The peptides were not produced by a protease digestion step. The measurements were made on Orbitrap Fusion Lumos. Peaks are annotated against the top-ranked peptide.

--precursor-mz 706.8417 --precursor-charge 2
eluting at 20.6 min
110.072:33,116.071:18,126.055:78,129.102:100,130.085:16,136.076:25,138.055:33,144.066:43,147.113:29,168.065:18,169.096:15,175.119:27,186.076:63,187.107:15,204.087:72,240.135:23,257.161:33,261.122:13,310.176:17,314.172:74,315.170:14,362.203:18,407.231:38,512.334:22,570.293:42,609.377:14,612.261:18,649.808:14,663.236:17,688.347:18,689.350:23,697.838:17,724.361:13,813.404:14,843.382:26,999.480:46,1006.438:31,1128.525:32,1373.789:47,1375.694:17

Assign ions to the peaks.
y1-H2O 129.10, y1-NH3 130.09, immonium Y 136.08, y1 147.11, y2 310.18, y3 407.23, y4 570.29, y11++ 649.81, prec-H2O++ 697.84, y6 813.40, b9 843.38, y8 999.48, b10 1006.44, y9 1128.53

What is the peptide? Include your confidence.
GGGLEGEKDYPYK
How sure: 0.99

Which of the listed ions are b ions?
b9 and b10.